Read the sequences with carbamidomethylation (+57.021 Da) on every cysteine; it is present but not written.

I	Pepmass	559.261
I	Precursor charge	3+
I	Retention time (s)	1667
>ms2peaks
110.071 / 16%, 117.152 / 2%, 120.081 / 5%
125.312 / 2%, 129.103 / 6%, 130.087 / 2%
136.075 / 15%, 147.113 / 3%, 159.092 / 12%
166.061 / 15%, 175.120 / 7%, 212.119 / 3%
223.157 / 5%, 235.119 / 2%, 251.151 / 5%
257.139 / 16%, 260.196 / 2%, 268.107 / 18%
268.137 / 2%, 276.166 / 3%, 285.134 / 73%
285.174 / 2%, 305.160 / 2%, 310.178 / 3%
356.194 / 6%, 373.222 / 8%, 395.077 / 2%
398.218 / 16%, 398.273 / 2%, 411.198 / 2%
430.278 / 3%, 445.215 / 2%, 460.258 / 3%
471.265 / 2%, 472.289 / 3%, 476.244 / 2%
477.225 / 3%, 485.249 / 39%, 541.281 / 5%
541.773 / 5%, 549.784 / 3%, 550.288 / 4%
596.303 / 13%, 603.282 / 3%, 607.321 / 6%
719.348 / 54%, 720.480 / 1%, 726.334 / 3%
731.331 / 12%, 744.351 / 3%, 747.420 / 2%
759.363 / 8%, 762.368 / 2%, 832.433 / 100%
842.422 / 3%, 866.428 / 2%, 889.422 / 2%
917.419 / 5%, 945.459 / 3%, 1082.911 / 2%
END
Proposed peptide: TDRTEQWYGTQYK, fairly high, 90%
PTMs: none
Chemical formula: C74H106N20O25
Bonds covered: 6 of 12
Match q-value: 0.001
Protein: Insulin-degrading enzyme (Ide, Q9JHR7)
Measured neutral mass: 1674.761 Da
Residues the ladder does not order: T1-E5, G9-Q11
Annotated peaks:
- 129.103: y1-H2O
- 130.087: y1-NH3
- 136.075: immonium Y
- 147.113: y1
- 159.092: immonium W
- 310.178: y2
- 596.303: y5
- 603.282: b5
- 731.331: b6
- 759.363: y6
- 889.422: a7
- 917.419: b7
- 945.459: y7
Probably mixed in: FHLCSVPTR [z=2] - y1 175.120, y2 276.166, b2 285.134, y3 373.222, b3 398.218, y4 472.289, b6 744.351, y7 832.433

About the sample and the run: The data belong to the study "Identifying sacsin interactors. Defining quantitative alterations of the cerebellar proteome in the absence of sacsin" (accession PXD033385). Organisms in this study: Homo sapiens and Mus musculus. Conditions of this sample: strain: C57BL/6; material: cerebellum; genotype: wild type; extract: whole tissue lysate (8 M urea); method: Orbitrap Exploris 480. Cleavage enzyme: trypsin. The peptide ions were fragmented by HCD.